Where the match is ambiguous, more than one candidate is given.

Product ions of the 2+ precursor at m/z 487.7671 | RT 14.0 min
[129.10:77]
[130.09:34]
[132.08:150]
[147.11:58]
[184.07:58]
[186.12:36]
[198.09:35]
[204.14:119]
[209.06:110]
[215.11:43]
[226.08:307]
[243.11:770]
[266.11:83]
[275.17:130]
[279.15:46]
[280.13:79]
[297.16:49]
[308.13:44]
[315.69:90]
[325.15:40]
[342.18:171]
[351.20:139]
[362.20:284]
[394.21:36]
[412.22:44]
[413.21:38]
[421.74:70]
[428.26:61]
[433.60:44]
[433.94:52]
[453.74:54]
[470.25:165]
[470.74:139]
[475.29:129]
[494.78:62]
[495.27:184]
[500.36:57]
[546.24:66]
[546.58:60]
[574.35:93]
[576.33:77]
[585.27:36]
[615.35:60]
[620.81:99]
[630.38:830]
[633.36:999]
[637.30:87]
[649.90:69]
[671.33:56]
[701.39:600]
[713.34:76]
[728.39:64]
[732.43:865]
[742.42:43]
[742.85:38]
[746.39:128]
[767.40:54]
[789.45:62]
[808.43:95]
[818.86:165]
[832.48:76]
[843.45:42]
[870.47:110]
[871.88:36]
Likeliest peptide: NQVGTISAGK, 0.99
Calculated monoisotopic mass: 973.5193 Da | Error: +0.4 ppm | Bond coverage: 8 of 9 | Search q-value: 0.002 | Protein: Constitutive coactivator of PPAR-gamma-like protein 2 (FAM120C, Q9NX05) | Measured neutral mass: 973.520 Da
Peaks accounted for: 129.10 is y1-H2O | 130.09 is y1-NH3 | 147.11 is y1 | 186.12 is y2-H2O | 204.14 is y2 | 215.11 is a2 | 226.08 is b2-NH3 | 243.11 is b2 | 275.17 is y3 | 325.15 is b3-NH3 | 342.18 is b3 | 362.20 is y4 | 421.74 is y9-H2O^2+ | 475.29 is y5 | 576.33 is y6 | 615.35 is y7-H2O | 633.36 is y7 | 732.43 is y8 | 843.45 is y9-NH3

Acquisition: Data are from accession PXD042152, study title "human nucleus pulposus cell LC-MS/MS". The sample comes from Homo sapiens. Conditions of this sample: material: nucleus pulposus cells; treatment: antibody immunoprecipitation; extract: co-immunoprecipitate, SDS-PAGE in-gel digest. Digestion: trypsin. Recorded with HCD fragmentation (instrument: Q Exactive).